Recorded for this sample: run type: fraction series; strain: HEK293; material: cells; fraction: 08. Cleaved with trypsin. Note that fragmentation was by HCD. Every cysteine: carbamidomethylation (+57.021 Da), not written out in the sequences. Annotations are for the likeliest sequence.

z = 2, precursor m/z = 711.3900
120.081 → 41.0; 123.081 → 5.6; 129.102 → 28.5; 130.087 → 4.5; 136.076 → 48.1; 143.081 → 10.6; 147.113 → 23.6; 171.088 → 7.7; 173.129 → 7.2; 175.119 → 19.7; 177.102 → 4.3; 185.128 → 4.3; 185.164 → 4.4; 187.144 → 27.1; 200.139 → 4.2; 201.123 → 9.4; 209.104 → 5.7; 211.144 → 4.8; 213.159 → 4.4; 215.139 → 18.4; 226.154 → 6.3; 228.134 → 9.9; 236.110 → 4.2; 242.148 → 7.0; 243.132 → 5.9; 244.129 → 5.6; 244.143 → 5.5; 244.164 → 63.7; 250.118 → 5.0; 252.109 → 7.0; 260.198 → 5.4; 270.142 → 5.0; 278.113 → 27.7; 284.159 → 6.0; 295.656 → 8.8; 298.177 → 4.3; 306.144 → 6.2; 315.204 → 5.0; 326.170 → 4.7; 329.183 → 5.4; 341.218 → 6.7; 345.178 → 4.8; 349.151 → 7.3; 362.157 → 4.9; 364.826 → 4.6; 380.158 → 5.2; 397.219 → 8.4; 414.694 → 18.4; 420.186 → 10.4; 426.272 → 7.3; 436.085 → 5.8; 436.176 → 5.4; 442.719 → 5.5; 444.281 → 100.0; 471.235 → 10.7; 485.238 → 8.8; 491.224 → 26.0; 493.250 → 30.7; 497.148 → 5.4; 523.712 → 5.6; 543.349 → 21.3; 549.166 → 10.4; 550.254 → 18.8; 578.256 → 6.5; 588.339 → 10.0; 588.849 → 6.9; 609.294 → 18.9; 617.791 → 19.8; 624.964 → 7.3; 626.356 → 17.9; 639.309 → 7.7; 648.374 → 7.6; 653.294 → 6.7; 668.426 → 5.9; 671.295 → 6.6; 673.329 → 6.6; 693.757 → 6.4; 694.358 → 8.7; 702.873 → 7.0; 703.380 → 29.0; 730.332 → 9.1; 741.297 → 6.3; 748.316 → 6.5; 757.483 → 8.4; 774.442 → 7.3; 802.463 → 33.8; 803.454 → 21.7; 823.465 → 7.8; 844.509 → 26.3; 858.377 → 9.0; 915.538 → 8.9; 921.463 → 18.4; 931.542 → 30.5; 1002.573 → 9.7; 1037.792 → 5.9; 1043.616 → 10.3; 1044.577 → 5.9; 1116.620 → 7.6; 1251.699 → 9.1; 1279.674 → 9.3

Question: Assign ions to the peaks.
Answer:
mz,ion
147.113,y1 +K
260.198,y2 +L
444.281,y4 +PS
543.349,y5 +V
757.483,y7 +TI
844.509,y8 +S
931.542,y9 +S
1002.573,y10 +A
1116.620,y11 +N
1279.674,y12 +Y
143.081,b1 +(carb)-V
306.144,b2 +Y
420.186,b3 +N
491.224,b4 +A
578.256,b5 +S
129.102,y1-H2O
130.087,y1-NH3
426.272,y4-H2O
748.316,b7-H2O
702.873,precursor-NH3++
284.159,internal VPS
298.177,internal PSL
349.151,internal YNA
136.076,Y immonium

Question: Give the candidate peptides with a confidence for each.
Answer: (carb)-VYNASSTIVPSLK (confidence 0.90)

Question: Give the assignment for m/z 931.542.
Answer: The peak at m/z 931.542 is the ion y9, which here means the last 9 residues (SSTIVPSLK), charge 1+.